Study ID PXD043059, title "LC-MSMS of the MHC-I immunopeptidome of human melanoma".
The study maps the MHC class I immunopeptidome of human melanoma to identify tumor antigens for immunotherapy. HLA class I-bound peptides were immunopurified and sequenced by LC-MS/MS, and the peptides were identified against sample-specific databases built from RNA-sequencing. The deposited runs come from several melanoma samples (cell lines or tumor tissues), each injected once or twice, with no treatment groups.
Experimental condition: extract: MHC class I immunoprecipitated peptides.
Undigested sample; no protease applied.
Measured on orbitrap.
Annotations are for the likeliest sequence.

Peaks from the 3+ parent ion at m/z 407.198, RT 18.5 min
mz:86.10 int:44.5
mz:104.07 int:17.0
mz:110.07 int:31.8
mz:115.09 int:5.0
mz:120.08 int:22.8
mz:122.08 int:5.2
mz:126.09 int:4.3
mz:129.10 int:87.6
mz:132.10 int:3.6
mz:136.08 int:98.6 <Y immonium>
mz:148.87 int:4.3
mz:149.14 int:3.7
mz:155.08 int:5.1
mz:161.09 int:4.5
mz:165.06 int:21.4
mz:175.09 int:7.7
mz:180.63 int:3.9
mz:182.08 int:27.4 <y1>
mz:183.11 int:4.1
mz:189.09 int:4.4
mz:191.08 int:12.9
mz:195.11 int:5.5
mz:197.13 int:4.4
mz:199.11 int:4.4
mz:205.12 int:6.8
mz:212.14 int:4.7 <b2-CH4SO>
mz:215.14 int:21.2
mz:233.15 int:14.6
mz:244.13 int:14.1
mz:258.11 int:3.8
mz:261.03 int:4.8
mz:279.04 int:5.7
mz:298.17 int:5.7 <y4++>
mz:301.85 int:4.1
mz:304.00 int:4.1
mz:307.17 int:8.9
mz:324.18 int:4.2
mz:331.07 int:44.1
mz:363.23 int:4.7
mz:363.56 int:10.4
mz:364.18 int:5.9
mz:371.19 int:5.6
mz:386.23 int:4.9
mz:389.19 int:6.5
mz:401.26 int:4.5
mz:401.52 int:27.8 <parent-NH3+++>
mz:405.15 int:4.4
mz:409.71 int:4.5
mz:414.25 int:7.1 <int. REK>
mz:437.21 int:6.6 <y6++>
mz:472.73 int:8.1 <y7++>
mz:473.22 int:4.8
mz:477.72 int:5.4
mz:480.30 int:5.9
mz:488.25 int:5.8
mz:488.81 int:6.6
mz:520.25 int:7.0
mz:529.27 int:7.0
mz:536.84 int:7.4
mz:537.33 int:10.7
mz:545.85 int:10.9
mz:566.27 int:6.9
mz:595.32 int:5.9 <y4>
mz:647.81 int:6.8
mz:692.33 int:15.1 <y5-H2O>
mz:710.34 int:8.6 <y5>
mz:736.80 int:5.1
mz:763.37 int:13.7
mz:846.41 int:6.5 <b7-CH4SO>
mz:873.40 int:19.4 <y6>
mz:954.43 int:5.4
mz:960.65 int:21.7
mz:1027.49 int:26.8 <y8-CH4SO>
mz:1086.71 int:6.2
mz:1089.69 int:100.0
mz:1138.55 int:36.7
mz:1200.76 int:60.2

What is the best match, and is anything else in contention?
KM[Oxidation]AYDREKY
Estimated probability: 99%

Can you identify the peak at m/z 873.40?
The peak at m/z 873.40 is assigned to y6, which represents the last 6 residues (YDREKY), charge 1+.

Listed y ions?
y1, y4, y5, y6 and y7.

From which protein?
Rho GTPase-activating protein 18 (ARHGAP18, Q8N392), residues 554 to 562.